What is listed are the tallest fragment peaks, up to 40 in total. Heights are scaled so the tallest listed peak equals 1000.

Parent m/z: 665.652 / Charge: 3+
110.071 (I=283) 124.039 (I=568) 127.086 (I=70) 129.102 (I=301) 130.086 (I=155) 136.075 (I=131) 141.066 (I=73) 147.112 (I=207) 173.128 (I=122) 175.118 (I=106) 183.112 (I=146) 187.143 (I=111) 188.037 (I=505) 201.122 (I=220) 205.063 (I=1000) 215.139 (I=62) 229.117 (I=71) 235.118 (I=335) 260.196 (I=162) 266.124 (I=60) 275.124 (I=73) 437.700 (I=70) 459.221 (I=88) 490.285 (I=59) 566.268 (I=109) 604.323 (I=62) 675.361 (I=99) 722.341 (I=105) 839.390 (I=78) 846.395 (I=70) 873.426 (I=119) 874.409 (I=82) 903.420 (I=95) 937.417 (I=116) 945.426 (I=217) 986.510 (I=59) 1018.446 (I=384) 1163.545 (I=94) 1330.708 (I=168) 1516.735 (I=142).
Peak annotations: y1 at 147.11; y2 at 260.20; y4 at 490.29; y5 at 604.32; y6 at 675.36; y8 at 937.42; y13++ at 722.34; y15++ at 839.39; b2 at 205.06; b8 at 874.41; b8++ at 437.70; b9 at 945.43; y1-H2O at 129.10; y1-NH3 at 130.09; y8-CH4SO at 873.43; y9-CH4SO at 986.51; y14-CH4SO at 1516.74; b2-CH4SO at 141.07; a8 at 846.40; immonium H at 110.07
Match: GM(ox)IPHHQGAIDM(ox)ANTELK (confidence 99%)
Mods: oxidation on M2 and oxidation on M12; Molecular formula: C83H135N25O28S2; Matched intensity: 50%; Observed mass: 1993.934 Da; Residues the ladder does not order: G1-M2, P4-H5, H6-G8, D11-M12, T15-E16

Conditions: Digested with trypsin. These spectra were measured on Q Exactive. Fragment m/z values are singly charged equivalents where a charge could be assigned, and as recorded otherwise.